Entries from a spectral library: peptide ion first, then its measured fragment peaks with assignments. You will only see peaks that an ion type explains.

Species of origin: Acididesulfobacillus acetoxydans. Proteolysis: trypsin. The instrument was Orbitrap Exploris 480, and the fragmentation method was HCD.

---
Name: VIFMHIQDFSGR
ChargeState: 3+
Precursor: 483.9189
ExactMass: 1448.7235
mz: [104.054,110.072,120.082,158.094,175.120,185.166,213.162,223.156,251.153,269.109,416.177,466.245,480.241,545.760,581.276,610.288,619.295,675.838,692.305,709.327,822.414,959.469]
intensity: [10,48,26,8,19,100,20,16,11,15,43,37,97,40,19,9,47,20,14,71,74,34]
ann: ["immonium M","immonium H","immonium F","y1-NH3","y1","a2","b2","internal HI-CO","internal HI","internal MH","internal FMH","y4","y8^2","y9^2","y5","y10-H2O^2","y10^2","y11^2","y6-NH3","y6","y7","y8"]
Estimated confidence: very strong

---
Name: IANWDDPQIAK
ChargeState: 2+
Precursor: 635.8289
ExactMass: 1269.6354
mz: [129.103,130.088,147.114,157.134,159.093,185.129,186.088,218.152,226.122,299.174,331.237,339.206,556.349,626.819,671.379,786.401,972.480,1086.528,1157.578]
intensity: [62,15,18,42,12,50,9,19,11,17,14,10,100,15,32,76,44,37,23]
ann: ["y1-H2O","y1-NH3","y1","a2","immonium W","b2","internal AN","y2","internal PQ","b3","y3","internal PQI","y5","precursor-H2O^2","y6","y7","y8","y9","y10"]
Estimated confidence: very strong